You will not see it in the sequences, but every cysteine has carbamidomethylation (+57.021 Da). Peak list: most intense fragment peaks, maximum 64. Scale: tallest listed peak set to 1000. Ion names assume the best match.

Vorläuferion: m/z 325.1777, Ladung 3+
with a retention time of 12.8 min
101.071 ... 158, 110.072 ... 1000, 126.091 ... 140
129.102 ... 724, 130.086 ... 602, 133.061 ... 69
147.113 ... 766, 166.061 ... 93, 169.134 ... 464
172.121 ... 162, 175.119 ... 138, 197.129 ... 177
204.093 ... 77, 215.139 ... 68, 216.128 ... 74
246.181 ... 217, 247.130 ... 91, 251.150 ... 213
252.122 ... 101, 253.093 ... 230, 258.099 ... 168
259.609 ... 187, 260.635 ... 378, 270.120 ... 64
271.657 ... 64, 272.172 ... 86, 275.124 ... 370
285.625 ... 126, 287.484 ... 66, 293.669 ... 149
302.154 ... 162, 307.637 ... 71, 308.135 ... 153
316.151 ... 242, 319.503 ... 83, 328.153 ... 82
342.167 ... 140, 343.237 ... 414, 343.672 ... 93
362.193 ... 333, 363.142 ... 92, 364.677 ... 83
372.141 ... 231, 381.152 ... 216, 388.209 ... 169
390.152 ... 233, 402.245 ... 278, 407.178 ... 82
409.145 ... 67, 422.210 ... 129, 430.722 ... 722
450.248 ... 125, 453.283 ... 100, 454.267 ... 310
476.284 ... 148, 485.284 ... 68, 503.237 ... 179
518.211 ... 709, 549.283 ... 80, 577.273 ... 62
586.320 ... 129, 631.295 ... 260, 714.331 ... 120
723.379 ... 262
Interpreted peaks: [(110.07, "imm(H)"), (147.11, "y1"), (129.10, "y1-H2O"), (430.72, "y7++"), (518.21, "internal HHDQ"), (130.09, "y1-NH3"), (169.13, "internal PV-CO"), (343.24, "y3"), (275.12, "internal HH"), (362.19, "y6++"), (454.27, "y4-NH3"), (723.38, "y6"), (631.30, "b5"), (316.15, "b5++"), (390.15, "internal HHD"), (253.09, "internal HD"), (246.18, "y2"), (381.15, "internal HDQ"), (251.15, "b2"), (503.24, "b4"), (197.13, "internal PV"), (388.21, "b3"), (172.12, "y3++"), (101.07, "imm(Q)"), (586.32, "y5"), (422.21, "y7-NH3++"), (252.12, "b4++"), (453.28, "y4-H2O"), (247.13, "internal HH-CO"), (319.50, "p-NH3+++"), (364.68, "b6++"), (307.64, "b5-NH3++"), (287.48, "y7+++")]
Proposed sequence: IHHDQPVK [very strong]
Calculated monoisotopic mass: 972.5141 Da; Error: -2.9 ppm; Precursor neutral mass: 972.511 Da

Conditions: The sample is from Homo sapiens. Digestion enzyme: trypsin. Method used for fragmentation: HCD.